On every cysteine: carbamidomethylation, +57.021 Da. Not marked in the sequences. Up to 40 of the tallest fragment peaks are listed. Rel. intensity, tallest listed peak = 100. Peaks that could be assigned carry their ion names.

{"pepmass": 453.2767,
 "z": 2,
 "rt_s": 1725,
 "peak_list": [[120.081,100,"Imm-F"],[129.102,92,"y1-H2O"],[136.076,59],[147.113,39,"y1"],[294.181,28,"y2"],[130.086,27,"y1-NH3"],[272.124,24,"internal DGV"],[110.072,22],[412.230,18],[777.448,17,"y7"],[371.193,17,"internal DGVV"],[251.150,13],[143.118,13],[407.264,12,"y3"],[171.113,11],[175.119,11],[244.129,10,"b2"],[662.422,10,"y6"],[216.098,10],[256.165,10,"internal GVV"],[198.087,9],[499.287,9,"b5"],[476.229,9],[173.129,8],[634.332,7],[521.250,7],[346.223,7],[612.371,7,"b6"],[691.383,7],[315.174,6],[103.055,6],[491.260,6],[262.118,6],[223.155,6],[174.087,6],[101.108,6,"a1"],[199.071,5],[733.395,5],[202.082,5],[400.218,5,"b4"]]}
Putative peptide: KDGVVLFK
Probability: 99%
PTMs: none
Intensity explained: 61%
Cleavages seen: 6 of 7
From protein: Protein disulfide-isomerase (P4HB, P07237)
Residues: 200-207
Species: Homo sapiens
Measured neutral mass: 904.539 Da
Termini: one end was not made by the enzyme

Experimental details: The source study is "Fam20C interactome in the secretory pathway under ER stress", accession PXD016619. The sample was prepared from Homo sapiens. Anti-FLAG immunoprecipitation from HepG2 lysates, SDS-PAGE, in-gel trypsin digestion; nano-LC on C18 column, Q Exactive, data-dependent top-20 HCD, positive mode. Sample details: strain: HepG2; material: cells; genotype: FLAG-tagged Fam20C overexpression; extract: anti-FLAG immunoprecipitation, in-gel digest. Digest: trypsin. Peptides were fragmented with HCD and the spectra were recorded on Q Exactive.